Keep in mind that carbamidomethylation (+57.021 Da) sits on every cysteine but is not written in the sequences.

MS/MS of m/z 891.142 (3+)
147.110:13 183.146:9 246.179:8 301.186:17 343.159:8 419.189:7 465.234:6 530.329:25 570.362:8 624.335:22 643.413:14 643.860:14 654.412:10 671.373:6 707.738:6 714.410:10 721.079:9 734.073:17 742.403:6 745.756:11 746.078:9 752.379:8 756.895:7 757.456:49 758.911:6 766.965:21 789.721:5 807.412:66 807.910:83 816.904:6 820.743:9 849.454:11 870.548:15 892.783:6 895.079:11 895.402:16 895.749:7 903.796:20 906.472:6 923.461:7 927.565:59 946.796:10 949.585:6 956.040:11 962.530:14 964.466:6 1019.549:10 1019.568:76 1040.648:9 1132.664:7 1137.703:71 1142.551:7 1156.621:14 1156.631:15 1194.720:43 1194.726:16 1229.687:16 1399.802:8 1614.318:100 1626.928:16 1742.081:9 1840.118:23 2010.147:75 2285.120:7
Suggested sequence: IALLSGVSPDNISFTPNNVTIEELK (0.60)
Observed mass: 2670.404 Da
Ion assignments:
147.110 13 y1
183.146 9 ?
246.179 8 ?
301.186 17 ?
343.159 8 ?
419.189 7 ?
465.234 6 ?
530.329 25 ?
570.362 8 ?
624.335 22 ?
643.413 14 ?
643.860 14 ?
654.412 10 b7
671.373 6 ?
707.738 6 ?
714.410 10 y6-H2O
721.079 9 ?
734.073 17 ?
742.403 6 ?
745.756 11 ?
746.078 9 ?
752.379 8 ?
756.895 7 ?
757.456 49 ?
758.911 6 ?
766.965 21 ?
789.721 5 ?
807.412 66 ?
807.910 83 ?
816.904 6 ?
820.743 9 ?
849.454 11 ?
870.548 15 ?
892.783 6 ?
895.079 11 ?
895.402 16 ?
895.749 7 ?
903.796 20 ?
906.472 6 ?
923.461 7 ?
927.565 59 ?
946.796 10 ?
949.585 6 ?
956.040 11 ?
962.530 14 ?
964.466 6 ?
1019.549 10 ?
1019.568 76 ?
1040.648 9 ?
1132.664 7 ?
1137.703 71 ?
1142.551 7 ?
1156.621 14 y10
1156.631 15 ?
1194.720 43 ?
1194.726 16 ?
1229.687 16 ?
1399.802 8 ?
1614.318 100 ?
1626.928 16 ?
1742.081 9 ?
1840.118 23 ?
2010.147 75 ?
2285.120 7 ?

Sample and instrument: Sample: Cuniculiplasma divulgatum. Sample details: strain: S5 (JCM 30642T); material: cells; medium: modified DSMZ medium 88. Proteins were proteolysed with trypsin.